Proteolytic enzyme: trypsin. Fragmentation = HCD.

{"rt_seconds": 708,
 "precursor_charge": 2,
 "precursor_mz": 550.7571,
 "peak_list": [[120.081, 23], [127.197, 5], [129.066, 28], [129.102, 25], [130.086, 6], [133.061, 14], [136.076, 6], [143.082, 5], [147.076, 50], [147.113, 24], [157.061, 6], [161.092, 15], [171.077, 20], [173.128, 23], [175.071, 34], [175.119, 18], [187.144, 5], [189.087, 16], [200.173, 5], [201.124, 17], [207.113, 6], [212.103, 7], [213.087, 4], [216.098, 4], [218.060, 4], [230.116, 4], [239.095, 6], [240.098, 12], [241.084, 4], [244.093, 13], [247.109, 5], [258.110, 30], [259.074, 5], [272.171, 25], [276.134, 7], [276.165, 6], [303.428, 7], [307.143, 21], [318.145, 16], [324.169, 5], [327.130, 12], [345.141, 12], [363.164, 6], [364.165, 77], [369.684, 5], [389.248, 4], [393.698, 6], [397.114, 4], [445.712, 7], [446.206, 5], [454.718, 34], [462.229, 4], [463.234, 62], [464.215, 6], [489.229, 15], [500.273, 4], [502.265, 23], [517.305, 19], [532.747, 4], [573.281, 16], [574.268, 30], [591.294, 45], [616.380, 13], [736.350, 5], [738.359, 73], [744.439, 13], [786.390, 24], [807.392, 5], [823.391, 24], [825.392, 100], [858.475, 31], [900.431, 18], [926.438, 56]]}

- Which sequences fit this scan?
  SSTSFQVGC(+57.02)K (confidence 99%)

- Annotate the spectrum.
  825.392 (y7), 364.165 (y3), 738.359 (y6), 463.234 (y4), 926.438 (y8), 147.076 (a2), 591.294 (y5), 454.718 (y8-H2O(2+)), 175.071 (b2), 258.110 (b3-H2O), 574.268 (y5-NH3), 129.102 (y1-H2O), 147.113 (y1), 120.081 (imm(F)), 307.143 (y2), 171.077 (int. ST-H2O), 189.087 (int. ST), 161.092 (int. ST-CO), 345.141 (b4-H2O), 276.134 (int. FQ), 130.086 (y1-NH3), 157.061 (b2-H2O), 363.164 (int. SFQ), 464.215 (int. TSFQ), 446.206 (y4-NH3), 369.684 (y6(2+)), 218.060 (int. GC(+57.02))